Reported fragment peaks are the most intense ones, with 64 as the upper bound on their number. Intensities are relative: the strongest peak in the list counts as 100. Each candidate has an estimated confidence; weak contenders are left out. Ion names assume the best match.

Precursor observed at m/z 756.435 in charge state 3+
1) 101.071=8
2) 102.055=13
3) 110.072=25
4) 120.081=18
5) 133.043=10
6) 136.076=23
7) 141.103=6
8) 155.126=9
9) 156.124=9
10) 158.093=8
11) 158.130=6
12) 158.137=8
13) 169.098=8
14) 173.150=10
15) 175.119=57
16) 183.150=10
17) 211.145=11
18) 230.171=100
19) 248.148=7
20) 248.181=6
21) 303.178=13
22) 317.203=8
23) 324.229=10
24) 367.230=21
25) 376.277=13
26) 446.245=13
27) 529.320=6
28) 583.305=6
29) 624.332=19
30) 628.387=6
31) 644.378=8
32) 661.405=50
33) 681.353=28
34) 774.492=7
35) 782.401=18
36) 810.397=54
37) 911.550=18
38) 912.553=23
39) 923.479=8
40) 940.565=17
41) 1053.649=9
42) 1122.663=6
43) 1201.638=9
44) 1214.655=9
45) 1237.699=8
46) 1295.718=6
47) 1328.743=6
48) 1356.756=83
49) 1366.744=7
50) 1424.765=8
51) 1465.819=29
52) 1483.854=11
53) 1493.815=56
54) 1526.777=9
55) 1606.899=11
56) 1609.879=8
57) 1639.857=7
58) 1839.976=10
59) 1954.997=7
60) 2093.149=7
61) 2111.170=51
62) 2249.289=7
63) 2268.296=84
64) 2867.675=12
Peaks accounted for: y1 +R at 175.119, y5 at 661.405, y6 +I at 774.492, y7 +H at 911.550, y10 +STD at 1214.655, b1 +(+229.16)-S at 317.203, b2 +E at 446.245, b3 +H at 583.305, b4 +K(+229.16) at 940.565, b5 +L at 1053.649, b8 +STD at 1356.756, b9 +H at 1493.815, b10 +I at 1606.899, y1-NH3 at 158.093, y5-NH3 at 644.378, b6-H2O at 1122.663, a9 at 1465.819, internal IPI at 324.229, imm(E) at 102.055, imm(H) at 110.072, imm(Y) at 136.076, cleaved tag at 230.171
Assignment: (+229.16)-SEHK(+229.16)LSTDHIPILYR
Match probability: 99%
Modifications: a TMT 6/10/11-plex tag on the N-terminus and a TMT 6/10/11-plex tag on K4 | Calculated mass: 2266.2839 Da | Matched intensity: 49% | Protein: Glutamine--fructose-6-phosphate aminotransferase [isomerizing] 1 (GFPT1, Q06210) | Protein positions: 213-227 | Taxon: Homo sapiens

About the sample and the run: Organism: Homo sapiens. Sample conditions: strain: iPSC line with NKX2-1 GFP and SFTPC tdTomato reporters; material: iPSC-derived alveolar epithelial type 2 cells; genotype: doxycycline-inducible KRAS G12D in AAVS1; extract: whole proteome; tmt mix: doxycycline vs vehicle. enzyme=trypsin. The peptides were measured on Q Exactive HF-X. The peak lists were processed by MaxQuant, which moves fragments of known charge to their 1+ m/z.